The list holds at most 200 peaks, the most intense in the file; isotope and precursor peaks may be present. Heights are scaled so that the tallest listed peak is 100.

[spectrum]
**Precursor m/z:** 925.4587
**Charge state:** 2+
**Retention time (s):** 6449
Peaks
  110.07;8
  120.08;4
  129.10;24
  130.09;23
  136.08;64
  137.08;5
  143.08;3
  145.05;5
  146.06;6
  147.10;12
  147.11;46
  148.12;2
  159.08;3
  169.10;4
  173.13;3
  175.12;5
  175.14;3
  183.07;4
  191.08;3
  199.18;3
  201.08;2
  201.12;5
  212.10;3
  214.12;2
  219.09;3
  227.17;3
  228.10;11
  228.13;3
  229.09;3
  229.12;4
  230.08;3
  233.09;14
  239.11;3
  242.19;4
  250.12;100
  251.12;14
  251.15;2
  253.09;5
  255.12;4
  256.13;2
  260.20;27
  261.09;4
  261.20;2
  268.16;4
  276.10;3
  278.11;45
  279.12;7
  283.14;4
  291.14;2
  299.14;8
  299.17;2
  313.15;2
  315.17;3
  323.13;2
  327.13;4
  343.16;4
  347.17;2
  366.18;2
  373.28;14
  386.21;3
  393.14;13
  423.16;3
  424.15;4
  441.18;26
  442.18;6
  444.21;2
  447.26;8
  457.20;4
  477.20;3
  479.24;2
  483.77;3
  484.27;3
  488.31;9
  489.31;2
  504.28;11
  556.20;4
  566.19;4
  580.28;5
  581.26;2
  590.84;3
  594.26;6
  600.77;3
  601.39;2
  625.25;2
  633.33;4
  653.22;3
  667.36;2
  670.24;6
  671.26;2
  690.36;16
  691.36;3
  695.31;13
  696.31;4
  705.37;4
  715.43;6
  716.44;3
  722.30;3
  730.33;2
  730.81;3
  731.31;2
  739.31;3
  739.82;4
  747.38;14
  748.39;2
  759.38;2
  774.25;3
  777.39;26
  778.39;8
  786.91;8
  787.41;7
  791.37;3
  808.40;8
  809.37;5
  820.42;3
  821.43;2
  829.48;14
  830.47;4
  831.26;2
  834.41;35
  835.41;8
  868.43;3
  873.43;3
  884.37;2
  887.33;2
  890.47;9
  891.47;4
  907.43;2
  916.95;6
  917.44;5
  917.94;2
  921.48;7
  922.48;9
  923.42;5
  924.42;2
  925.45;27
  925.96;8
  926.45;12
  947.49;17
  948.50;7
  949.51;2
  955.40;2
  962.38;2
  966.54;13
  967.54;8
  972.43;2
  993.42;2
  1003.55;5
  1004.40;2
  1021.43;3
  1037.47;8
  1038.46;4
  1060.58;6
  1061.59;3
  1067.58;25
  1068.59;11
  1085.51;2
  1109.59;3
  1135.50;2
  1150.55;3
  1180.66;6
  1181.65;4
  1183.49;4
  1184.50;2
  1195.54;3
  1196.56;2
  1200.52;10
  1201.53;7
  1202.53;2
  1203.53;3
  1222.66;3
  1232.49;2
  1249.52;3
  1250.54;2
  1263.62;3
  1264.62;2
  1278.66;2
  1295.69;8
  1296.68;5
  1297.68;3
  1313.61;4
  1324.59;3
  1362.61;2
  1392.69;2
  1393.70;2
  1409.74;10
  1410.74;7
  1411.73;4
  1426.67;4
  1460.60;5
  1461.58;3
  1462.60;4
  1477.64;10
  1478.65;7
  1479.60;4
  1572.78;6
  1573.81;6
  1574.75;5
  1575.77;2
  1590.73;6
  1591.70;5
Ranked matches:
1. NYYNDITHNNLDLIK, secure, 99%
Mass error: +1.2 ppm
Backbone bonds with an ion: 14 of 14
Protein match: Dynein regulatory complex subunit 4 (DRC4, Q7XJ96)
Measured neutral mass: 1848.903 Da
Fragment matches: 250.12 [a2] | 136.08 [imm. Y] | 147.11 [y1] | 278.11 [b2] | 260.20 [y2] | 441.18 [b3] | 1067.58 [y9] | 129.10 [y1-H2O] | 130.09 [y1-NH3] | 373.28 [y3] | 829.48 [y7] | 251.12 [a2+i] | 393.14 [int YND] | 966.54 [y8] | 1068.59 [y9+i] | 1409.74 [y12] | 1477.64 [b12] | 488.31 [y4] | 1295.69 [y11] | 110.07 [imm. H] | 786.91 [y13^2] | 299.14 [int YY-CO] | 967.54 [y8+i] | 1410.74 [y12+i] | 1478.65 [b12+i] | 279.12 [b2+i] | 787.41 [y13^2+i] | 1590.73 [b13] | 916.95 [p-NH3^2] | 442.18 [b3+i] | 670.24 [b5] | 1572.78 [y13] | 715.43 [y6] | 1180.66 [y10] | 201.12 [int DI-CO] | 137.08 [imm. Y+i] | 1460.60 [b12-NH3] | 242.19 [y2-H2O] | 343.16 [int NDI] | 229.12 [int DI] | 424.15 [b3-NH3] | 739.82 [b12^2+i] | 1411.73 [y12+2i] | 327.13 [int YY] | 556.20 [int YYND] | 261.09 [b2-NH3] | 705.37 [y12^2] | 457.20 [int NNLD] | 230.08 [int ND] | 423.16 [b3-H2O] | 739.31 [b12^2] | 199.18 [int LI-CO] | 730.81 [b12-NH3^2] | 653.22 [b5-NH3] | 1249.52 [b10] | 228.13 [int NL] | 239.11 [int TH] | 229.09 [int NN] | 227.17 [int LI] | 716.44 [y6+i] | 1021.43 [b8] | 590.84 [y10^2] | 483.77 [y8^2] | 868.43 [y14^2] | 601.39 [y5] | 479.24 [int HNNL] | 148.12 [y1+i] | 1004.40 [b8-NH3] | 444.21 [int NDIT] | 489.31 [y4+i] | 261.20 [y2+i] | 1232.49 [b10-NH3] | 1362.61 [b11] | 884.37 [b7] | 731.31 [b12-NH3^2+i] | 1278.66 [y11-NH3]

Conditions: Origin (species): Chlamydomonas reinhardtii. Experimental condition: strain: 21gr (CC-1690, mt+); genotype: wild type; material: cilia. For digestion, trypsin was used. For these measurements the instrument was Q Exactive HF and fragmentation was done by HCD.